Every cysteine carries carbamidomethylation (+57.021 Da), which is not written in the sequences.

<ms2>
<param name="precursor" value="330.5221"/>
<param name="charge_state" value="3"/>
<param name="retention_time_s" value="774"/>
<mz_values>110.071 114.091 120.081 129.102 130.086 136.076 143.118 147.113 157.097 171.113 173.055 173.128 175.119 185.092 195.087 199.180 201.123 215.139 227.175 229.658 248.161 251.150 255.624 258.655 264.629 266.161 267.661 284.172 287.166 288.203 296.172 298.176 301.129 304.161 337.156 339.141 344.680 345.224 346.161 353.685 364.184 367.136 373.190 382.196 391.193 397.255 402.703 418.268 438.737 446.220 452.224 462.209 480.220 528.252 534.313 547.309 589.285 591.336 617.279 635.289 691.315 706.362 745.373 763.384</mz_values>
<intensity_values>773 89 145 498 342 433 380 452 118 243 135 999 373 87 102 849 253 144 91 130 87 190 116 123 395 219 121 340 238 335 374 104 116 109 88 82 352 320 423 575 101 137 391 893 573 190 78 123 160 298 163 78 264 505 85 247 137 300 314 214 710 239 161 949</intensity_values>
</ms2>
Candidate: IIGN(deam)GHLHK (confidence 0.99)
Precursor mass error: -1.0 ppm
Explained intensity: 41%
Neutral mass: 988.544 Da
Order not shown by the fragments: none
Fragment ions: 147.11 y1, 284.17 y2, 397.26 y3, 534.31 y4, 267.66 y4²⁺, 591.34 y5, 296.17 y5²⁺, 706.36 y6, 353.69 y6²⁺, 763.38 y7, 382.20 y7²⁺, 438.74 y8²⁺, 227.18 b2, 129.10 y1-H2O, 130.09 y1-NH3, 266.16 y2-H2O, 199.18 a2, 367.14 internal-GN(deam)GH, 110.07 immonium H

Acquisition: Enzyme used for proteolysis: trypsin. Measured on Orbitrap Exploris 480 (HCD).